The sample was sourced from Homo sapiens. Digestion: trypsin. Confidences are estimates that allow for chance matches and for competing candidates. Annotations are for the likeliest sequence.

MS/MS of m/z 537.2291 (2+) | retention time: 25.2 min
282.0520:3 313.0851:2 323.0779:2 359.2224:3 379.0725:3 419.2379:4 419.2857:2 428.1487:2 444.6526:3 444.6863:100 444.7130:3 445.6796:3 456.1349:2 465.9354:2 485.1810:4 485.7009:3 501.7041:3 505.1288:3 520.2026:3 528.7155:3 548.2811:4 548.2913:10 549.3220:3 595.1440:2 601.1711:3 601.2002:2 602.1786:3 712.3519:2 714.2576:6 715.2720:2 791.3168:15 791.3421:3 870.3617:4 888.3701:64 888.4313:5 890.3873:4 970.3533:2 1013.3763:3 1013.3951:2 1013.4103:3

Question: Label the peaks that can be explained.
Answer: 419.2379 [y3]; 548.2811 [y4]; 791.3168 [y5]; 888.3701 [y6]; 444.6863 [y6++]; 501.7041 [y7++]; 870.3617 [y6-H2O]; 528.7155 [precursor-NH3++]; 601.1711 [PY[Phospho]EM internal]

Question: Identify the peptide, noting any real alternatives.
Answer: ANPY[Phospho]EMIR (almost certain)

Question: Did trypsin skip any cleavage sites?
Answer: It has none.